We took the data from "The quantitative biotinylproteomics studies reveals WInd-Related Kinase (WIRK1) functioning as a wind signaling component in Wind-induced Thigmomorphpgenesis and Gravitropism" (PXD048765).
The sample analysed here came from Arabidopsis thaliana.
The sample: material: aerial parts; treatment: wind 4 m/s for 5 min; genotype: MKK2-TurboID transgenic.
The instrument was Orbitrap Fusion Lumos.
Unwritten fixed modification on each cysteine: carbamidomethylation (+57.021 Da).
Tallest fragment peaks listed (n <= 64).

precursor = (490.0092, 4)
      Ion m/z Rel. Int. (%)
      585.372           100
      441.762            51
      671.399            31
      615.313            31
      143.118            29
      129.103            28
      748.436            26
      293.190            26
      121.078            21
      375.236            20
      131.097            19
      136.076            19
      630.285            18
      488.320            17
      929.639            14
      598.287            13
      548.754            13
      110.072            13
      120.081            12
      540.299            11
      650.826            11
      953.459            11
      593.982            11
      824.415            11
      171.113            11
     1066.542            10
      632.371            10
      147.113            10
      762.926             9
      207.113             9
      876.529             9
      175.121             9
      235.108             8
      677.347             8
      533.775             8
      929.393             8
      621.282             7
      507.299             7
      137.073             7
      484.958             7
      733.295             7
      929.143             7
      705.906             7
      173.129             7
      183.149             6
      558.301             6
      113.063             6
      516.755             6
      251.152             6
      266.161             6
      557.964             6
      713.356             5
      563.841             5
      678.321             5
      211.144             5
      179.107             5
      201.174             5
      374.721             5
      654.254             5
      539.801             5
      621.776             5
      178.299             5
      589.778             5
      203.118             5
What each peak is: 175.121: y1, 375.236: y3, 488.320: y4, 585.372: y5, 293.190: y5^2+, 748.436: y6, 374.721: y6^2+, 876.529: y7, 507.299: y8^2+, 563.841: y9^2+, 632.371: y10^2+, 705.906: y11^2+, 762.926: y12^2+, 557.964: y13^3+, 615.313: y15^3+, 171.113: b2, 630.285: b6-CH4SO, 678.321: b11-NH3^2+, 143.118: a2, 183.149: internal-PL-CO, 211.144: internal-PL, 251.152: internal-HL, 266.161: internal-HK, 110.072: imm(H), 120.081: imm(F), 136.076: imm(Y), 558.301: y13^3+ 13C
Putative peptide: IGDM(+15.99)NFHLHKYPLLSR 99%
Calculated monoisotopic mass: 1956.0040 Da; Precursor error: +1.9 ppm; Explained intensity: 51%; Bond coverage: 14 of 15; Protein match: Root phototropism protein 3 (RPT3, Q9FMF5); Residues: 60-75; Taxon: Arabidopsis thaliana; Order taken from the database: L14-S15